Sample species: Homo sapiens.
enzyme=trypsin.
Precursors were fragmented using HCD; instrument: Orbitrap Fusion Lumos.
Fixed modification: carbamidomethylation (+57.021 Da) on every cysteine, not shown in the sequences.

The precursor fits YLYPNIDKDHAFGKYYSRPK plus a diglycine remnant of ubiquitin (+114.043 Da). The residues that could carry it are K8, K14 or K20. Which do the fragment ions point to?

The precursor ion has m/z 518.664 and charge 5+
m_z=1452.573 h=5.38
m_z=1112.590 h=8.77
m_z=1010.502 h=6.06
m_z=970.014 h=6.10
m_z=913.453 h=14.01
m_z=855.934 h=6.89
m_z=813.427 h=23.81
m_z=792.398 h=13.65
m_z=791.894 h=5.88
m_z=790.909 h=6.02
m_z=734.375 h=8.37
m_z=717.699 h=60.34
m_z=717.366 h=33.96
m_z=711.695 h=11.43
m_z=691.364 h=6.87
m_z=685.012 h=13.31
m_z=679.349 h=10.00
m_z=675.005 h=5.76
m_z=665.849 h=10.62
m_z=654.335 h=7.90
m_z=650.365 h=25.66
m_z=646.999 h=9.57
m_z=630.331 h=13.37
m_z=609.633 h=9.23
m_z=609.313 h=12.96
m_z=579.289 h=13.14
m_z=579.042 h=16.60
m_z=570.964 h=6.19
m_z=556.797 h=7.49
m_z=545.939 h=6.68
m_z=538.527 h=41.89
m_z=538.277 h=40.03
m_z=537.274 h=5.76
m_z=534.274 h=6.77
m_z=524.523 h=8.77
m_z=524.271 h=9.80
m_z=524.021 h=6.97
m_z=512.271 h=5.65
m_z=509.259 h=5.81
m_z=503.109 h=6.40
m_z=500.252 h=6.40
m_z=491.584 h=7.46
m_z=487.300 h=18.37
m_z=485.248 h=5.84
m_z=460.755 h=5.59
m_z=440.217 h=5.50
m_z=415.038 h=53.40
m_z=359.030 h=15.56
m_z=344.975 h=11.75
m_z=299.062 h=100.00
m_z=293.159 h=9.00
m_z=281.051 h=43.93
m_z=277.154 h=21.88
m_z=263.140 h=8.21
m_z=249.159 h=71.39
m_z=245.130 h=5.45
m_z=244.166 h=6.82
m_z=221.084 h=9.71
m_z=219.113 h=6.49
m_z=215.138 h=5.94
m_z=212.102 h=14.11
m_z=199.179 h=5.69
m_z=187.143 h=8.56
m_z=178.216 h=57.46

The modified residue is K14: YLYPNIDKDHAFGK(gg)YYSRPK. The signal assigned to y_9++ at 630.331, y_10++ at 665.849 and y_8 at 1112.590 is compatible with K14 and not with K8. y_4 at 487.300, y_5 at 650.365 and y_6 at 813.427 can be matched with the modification on K14, but not with it on K20.

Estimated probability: 0.99
Assignments: y_2 244.17 | y_4 487.30 | y_5 650.37 | y_6 813.43 | y_8 1112.59 | y_8++ 556.80 | y_9++ 630.33 | y_10++ 665.85 | y_11++ 734.38 | y_12++ 791.89 | y_13++ 855.93 | y_13+++ 570.96 | y_14++ 913.45 | y_15+++ 647.00 | y_16+++ 685.01 | y_17+++ 717.37 | b_2 277.15 | b_3 440.22 | b_4 537.27 | a_2 249.16 | y_17+++ 13C 717.70